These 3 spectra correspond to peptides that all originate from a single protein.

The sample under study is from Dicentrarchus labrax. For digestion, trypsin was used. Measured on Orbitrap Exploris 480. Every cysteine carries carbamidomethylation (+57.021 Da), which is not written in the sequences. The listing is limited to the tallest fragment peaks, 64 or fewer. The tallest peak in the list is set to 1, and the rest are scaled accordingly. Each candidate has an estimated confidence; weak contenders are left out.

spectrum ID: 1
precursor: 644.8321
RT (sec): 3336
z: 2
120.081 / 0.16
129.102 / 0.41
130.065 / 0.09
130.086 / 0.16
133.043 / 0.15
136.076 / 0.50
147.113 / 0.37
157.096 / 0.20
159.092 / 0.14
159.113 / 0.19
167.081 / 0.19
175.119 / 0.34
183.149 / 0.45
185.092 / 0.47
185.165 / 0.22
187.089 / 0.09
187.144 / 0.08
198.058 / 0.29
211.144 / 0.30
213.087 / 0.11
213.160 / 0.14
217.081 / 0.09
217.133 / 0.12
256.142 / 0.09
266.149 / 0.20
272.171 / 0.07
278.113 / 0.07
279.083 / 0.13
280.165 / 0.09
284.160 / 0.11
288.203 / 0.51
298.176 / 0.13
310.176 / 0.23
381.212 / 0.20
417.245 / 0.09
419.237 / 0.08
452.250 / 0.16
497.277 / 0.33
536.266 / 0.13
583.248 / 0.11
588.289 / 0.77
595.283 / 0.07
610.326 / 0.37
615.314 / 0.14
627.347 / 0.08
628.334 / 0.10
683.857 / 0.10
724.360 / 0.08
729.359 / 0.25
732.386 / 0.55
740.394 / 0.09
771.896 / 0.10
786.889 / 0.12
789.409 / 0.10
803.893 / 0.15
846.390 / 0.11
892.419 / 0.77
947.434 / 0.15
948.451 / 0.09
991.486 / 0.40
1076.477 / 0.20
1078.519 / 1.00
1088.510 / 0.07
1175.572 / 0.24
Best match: LPSVYNYAAYK [0.99]
Peaks accounted for: 129.102 y1-H2O, 130.086 y1-NH3, 136.076 immonium Y, 147.113 y1, 157.096 int. PS-CO, 167.081 int. PS-H2O, 183.149 a2, 185.092 int. PS, 211.144 b2, 266.149 int. PSV-H2O, 278.113 int. YN, 280.165 b3-H2O, 284.160 int. PSV, 298.176 b3, 310.176 y2, 381.212 y3, 452.250 y4, 588.289 y10^2, 615.314 y5, 729.359 y6, 892.419 y7, 991.486 y8, 1078.519 y9, 1175.572 y10

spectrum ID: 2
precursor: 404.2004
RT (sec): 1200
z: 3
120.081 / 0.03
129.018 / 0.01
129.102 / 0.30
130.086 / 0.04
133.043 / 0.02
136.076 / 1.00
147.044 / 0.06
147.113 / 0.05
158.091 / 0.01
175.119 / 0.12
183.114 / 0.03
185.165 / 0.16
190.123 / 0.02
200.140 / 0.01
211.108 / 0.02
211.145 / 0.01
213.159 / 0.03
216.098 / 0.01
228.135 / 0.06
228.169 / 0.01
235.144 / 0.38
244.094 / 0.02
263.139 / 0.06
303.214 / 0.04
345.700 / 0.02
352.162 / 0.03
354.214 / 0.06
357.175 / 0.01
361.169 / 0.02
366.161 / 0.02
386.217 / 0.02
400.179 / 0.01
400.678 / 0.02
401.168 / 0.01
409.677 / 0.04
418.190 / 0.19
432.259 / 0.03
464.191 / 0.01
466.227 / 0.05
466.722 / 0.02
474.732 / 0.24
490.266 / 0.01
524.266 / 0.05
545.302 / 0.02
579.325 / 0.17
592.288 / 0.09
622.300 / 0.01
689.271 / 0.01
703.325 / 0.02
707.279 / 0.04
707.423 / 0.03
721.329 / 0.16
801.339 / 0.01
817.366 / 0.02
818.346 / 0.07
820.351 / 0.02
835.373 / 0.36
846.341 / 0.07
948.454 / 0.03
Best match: YVINECERK [0.99]
Peaks accounted for: 129.102 y1-H2O, 130.086 y1-NH3, 133.043 immonium C(cam), 136.076 immonium Y, 147.113 y1, 185.165 int. VI-CO, 200.140 int. IN-CO, 213.159 int. VI, 216.098 int. NE-CO, 228.135 int. IN, 235.144 a2, 244.094 int. NE, 263.139 b2, 303.214 y2, 352.162 y5-H2O^2, 357.175 int. INE, 361.169 y5^2, 409.677 y6-NH3^2, 418.190 y6^2, 432.259 y3, 474.732 y7^2, 490.266 b4, 524.266 y8^2, 592.288 y4, 703.325 y5-H2O, 721.329 y5, 817.366 y6-H2O, 818.346 y6-NH3, 835.373 y6, 948.454 y7

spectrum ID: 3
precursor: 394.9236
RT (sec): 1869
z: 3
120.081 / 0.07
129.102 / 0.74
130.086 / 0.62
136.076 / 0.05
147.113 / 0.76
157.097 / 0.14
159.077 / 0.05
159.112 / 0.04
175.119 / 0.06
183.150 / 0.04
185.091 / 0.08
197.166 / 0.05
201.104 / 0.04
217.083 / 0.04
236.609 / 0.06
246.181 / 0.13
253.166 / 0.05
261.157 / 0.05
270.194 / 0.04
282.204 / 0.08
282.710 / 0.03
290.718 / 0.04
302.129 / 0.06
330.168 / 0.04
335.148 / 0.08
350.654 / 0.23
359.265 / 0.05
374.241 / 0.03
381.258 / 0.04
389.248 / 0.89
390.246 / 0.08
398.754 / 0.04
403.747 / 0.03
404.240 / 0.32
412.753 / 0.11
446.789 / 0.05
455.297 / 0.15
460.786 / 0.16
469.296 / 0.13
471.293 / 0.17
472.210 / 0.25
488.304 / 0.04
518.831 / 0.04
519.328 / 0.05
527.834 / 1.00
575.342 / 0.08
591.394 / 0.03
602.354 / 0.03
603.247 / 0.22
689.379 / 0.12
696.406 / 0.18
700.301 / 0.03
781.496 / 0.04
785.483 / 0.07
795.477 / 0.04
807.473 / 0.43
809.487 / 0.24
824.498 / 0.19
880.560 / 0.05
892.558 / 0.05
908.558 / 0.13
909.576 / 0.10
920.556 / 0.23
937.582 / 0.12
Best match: KLRPLSELVK [0.99]
Peaks accounted for: 129.102 y1-H2O, 130.086 y1-NH3, 147.113 y1, 217.083 int. SE, 246.181 y2, 270.194 int. LR, 330.168 int. LSE, 359.265 y3, 381.258 b3-NH3, 389.248 p-NH3^3, 403.747 b7-H2O^2, 404.240 b7-NH3^2, 412.753 b7^2, 460.786 b8-NH3^2, 469.296 b8^2, 471.293 y8^2, 488.304 y4, 518.831 b9^2, 527.834 y9^2, 575.342 y5, 591.394 b5-NH3, 785.483 y7, 807.473 b7-NH3, 824.498 b7, 920.556 b8-NH3, 937.582 b8

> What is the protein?
Complement component C7 (c7a, A0A8C4FDD5).

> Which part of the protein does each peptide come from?
LPSVYNYAAYK (330-340), YVINECERK (379-387), KLRPLSELVK (463-472).

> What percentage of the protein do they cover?
30 out of 888 residues (3%).